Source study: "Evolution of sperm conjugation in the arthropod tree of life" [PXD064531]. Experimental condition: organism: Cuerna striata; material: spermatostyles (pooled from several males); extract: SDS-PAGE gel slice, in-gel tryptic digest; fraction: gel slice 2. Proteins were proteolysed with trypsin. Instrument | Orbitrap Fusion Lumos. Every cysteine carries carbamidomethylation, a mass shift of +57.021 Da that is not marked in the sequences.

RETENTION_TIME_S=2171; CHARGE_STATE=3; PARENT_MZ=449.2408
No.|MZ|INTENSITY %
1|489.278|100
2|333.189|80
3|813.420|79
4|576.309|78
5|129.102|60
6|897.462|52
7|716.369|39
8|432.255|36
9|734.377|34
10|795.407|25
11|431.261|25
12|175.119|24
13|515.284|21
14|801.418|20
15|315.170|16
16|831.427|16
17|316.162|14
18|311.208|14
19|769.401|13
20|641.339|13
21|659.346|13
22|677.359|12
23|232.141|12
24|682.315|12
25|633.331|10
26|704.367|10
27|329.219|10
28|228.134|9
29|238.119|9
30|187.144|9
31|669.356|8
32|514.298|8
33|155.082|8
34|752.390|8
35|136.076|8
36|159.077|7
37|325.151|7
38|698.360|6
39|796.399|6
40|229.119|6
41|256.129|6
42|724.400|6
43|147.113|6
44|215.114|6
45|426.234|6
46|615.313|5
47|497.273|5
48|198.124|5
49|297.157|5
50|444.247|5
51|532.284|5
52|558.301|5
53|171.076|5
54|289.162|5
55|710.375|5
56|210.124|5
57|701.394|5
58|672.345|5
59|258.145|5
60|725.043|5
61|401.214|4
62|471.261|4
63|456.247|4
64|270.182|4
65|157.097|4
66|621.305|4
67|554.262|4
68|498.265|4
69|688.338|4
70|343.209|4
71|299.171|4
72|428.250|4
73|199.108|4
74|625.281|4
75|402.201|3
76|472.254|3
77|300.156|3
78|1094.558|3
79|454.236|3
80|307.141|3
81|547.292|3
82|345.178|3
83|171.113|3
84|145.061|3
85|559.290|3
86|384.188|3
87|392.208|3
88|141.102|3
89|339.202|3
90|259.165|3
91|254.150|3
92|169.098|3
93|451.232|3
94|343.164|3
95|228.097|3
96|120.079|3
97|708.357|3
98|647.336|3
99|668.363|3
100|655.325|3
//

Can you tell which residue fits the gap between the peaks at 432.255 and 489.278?
Observed difference: 57.023. Matching residue: glycine (G). Residue mass: 57.021.

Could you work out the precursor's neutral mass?
Using (m/z − 1.00728) × 3, the mass is 1344.701 Da.

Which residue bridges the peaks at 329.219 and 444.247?
It works out to 115.028, which fits asparagine (N) with deamidation (residue mass 115.027).

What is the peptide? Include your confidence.
SKLN(+0.98)APGTSGVTGR
How sure: fairly confident

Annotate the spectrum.
175.12 [y(1)] | 232.14 [y(2)] | 333.19 [y(3)] | 432.26 [y(4)] | 489.28 [y(5)] | 576.31 [y(6)] | 677.36 [y(7)] | 734.38 [y(8)] | 831.43 [y(9)] | 329.22 [b(3)] | 444.25 [b(4)] | 515.28 [b(5)] | 258.15 [b(5)²⁺] | 669.36 [b(7)] | 215.11 [y(2)-NH3] | 316.16 [y(3)-NH3] | 472.25 [y(5)-NH3] | 558.30 [y(6)-H2O] | 559.29 [y(6)-NH3] | 659.35 [y(7)-H2O] | 716.37 [y(8)-H2O] | 813.42 [y(9)-H2O] | 198.12 [b(2)-H2O] | 199.11 [b(2)-NH3] | 311.21 [b(3)-H2O] | 426.23 [b(4)-H2O] | 497.27 [b(5)-H2O] | 752.39 [b(8)-H2O] | 129.10 [int(GV-CO)] | 141.10 [int(AP-CO)] | 145.06 [int(SG)] | 155.08 [int(PG)] | 157.10 [int(GV)] | 159.08 [int(GT)] | 169.10 [int(AP)] | 229.12 [int(LN(+0.98))] | 238.12 [int(PGT-H2O)] | 256.13 [int(PGT)] | 300.16 [int(LN(+0.98)A)] | 343.16 [int(PGTS)] | 345.18 [int(TSGV)] | 428.25 [int(KLN(+0.98)A)]